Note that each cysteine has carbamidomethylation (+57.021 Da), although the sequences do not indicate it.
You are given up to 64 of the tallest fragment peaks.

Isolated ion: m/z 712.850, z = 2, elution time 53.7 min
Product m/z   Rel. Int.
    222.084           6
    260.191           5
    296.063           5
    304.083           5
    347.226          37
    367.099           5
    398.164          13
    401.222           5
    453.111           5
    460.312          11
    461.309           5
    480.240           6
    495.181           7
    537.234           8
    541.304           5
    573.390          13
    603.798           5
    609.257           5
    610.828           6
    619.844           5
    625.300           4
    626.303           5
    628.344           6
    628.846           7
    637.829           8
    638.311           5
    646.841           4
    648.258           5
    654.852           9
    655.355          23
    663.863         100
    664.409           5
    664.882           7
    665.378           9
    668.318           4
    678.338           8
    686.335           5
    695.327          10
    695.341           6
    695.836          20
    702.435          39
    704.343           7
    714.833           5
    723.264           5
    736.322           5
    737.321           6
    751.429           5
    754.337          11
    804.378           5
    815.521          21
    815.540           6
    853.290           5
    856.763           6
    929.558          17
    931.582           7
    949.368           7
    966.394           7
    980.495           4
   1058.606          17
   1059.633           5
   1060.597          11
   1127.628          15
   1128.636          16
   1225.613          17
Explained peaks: y2 (260.191), y3 (347.226), y4 (460.312), y5 (573.390), y6 (702.435), y7 (815.521), y8 (929.558), y9 (1058.606), y10 (1225.613), b3 (367.099), b6 (723.264), y10-98 (1127.628), y11-98(2+) (628.344), y11-18(2+) (668.318), b4-98 (398.164), b6-98 (625.300), b7-98 (754.337), b9-98 (980.495), parent-98(2+) (663.863), parent-17(2+) (704.343), int(QS(+79.97)) (296.063), y11-98(2+)+i (628.846), y10-98+i (1128.636)
Suggested sequence: AQS(+79.97)ENLELLSLK - very high
Chemical formula: C58H102N15O24P; Theoretical neutral mass: 1423.6960 Da; Matched intensity: 58%; Bond coverage: 9 of 11; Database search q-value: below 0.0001; Source protein: Hyccin (HYCC1, Q9BYI3); Position in protein: 413-424; Taxon: Homo sapiens; Neutral mass: 1423.685 Da; Order not fixed by the main ion series: A1-Q2, L11-K12

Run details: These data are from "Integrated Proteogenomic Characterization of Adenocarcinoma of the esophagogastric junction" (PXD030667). Species of origin: Homo sapiens. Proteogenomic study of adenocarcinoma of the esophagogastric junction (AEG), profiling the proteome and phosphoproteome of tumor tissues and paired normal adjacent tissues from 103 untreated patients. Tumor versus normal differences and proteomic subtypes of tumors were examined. The protease used was trypsin. Measured on autoflex.